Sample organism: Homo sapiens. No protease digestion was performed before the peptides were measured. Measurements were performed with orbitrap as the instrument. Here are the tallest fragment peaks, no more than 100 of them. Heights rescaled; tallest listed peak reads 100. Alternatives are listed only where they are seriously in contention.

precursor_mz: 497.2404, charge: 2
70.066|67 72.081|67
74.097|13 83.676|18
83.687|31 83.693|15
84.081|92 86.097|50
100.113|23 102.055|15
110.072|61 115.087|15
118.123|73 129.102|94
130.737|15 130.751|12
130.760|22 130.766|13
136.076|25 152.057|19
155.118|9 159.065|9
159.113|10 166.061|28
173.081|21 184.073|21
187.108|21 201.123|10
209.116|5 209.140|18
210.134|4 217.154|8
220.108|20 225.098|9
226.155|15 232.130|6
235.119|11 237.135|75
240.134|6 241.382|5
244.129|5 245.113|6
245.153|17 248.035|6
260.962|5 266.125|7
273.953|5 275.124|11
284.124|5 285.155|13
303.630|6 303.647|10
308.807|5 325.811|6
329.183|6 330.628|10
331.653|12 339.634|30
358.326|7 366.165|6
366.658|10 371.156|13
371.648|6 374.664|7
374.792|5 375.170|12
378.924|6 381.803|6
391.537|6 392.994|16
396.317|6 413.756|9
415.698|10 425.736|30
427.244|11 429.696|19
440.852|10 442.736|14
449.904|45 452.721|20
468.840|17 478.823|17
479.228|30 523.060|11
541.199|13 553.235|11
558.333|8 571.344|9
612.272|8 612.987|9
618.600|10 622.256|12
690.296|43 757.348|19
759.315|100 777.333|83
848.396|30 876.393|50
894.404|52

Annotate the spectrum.
217.154 y2 +VV; 757.348 y7; 894.404 y8 +H; 237.135 b2 +VH; 553.235 b5 +SND; 690.296 b6 +H; 777.333 b7 +S; 876.393 b8 +V; 759.315 b7-H2O; 429.696 b8-H2O++; 209.140 a2; 848.396 a8; 72.081 immonium V; 110.072 immonium H

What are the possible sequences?
VHSNDHSVV
How sure: very strong, 99%